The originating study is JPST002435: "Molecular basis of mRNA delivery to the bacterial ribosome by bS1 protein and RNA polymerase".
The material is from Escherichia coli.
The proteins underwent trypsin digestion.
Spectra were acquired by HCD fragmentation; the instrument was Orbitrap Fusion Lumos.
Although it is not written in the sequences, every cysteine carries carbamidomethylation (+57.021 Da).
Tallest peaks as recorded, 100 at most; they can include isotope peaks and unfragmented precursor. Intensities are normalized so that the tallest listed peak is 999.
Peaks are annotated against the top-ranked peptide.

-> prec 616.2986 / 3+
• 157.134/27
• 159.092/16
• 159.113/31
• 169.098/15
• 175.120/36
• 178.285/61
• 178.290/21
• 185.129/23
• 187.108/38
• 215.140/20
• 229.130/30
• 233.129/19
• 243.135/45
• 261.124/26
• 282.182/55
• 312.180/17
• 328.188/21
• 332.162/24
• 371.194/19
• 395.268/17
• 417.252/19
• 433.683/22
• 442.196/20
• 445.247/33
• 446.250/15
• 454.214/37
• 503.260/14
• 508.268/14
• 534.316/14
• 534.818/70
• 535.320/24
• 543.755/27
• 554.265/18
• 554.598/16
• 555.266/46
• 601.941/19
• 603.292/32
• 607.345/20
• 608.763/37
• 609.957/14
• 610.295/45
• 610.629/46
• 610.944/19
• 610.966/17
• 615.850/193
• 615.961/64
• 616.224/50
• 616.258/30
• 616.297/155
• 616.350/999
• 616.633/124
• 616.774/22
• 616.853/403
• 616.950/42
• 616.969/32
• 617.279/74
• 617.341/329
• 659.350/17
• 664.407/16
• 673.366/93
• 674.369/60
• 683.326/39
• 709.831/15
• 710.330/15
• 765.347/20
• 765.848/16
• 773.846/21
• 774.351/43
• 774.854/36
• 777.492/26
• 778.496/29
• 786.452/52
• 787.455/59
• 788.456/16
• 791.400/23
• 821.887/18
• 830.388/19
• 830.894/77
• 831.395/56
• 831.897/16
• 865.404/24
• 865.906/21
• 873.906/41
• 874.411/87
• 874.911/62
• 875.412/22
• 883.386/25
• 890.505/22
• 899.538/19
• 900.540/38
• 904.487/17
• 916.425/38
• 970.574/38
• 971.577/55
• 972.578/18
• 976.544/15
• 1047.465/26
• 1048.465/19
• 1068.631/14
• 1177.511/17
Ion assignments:
* 175.120 = y_1+ +R
* 312.180 = y_2+ +H
* 555.266 = y_5+ +GGE
* 683.326 = y_6+ +Q
* 1177.511 = y_9+ +EFW(diox)
* 709.831 = y_11++ +QI
* 774.351 = y_12++ +E
* 830.894 = y_13++ +L
* 554.265 = y_13+++
* 874.411 = y_14++ +S
* 187.108 = b_2+ +VS
* 883.386 = y_7-H2O+
* 442.196 = y_7-H2O++
* 765.347 = y_12-H2O++
* 821.887 = y_13-H2O++
* 865.404 = y_14-H2O++
* 169.098 = b_2-H2O+
* 282.182 = b_3-H2O+
* 159.113 = a_2+
* 610.295 = precursor-H2O+++
* 616.297 = precursor+++
* 371.194 = LEQ internal
* 159.092 = immonium W
* 554.598 = y_13+++ isotope
* 610.629 = precursor-H2O+++ isotope
* 610.966 = precursor-H2O+++ 2nd isotope
* 616.633 = precursor+++ isotope
* 710.330 = y_11++ isotope
* 765.848 = y_12-H2O++ isotope
* 774.854 = y_12++ isotope
* 831.395 = y_13++ isotope
* 831.897 = y_13++ 2nd isotope
* 865.906 = y_14-H2O++ isotope
* 874.911 = y_14++ isotope
* 875.412 = y_14++ 2nd isotope
Candidates:
#1 VSLEQIEFW(diox)QGGEHR	very likely, 90%
Mass error: +5.1 ppm | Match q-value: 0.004 | Protein: Pyridoxine/pyridoxamine 5'-phosphate oxidase (pdxH, Q8X647) | Residues: 183-197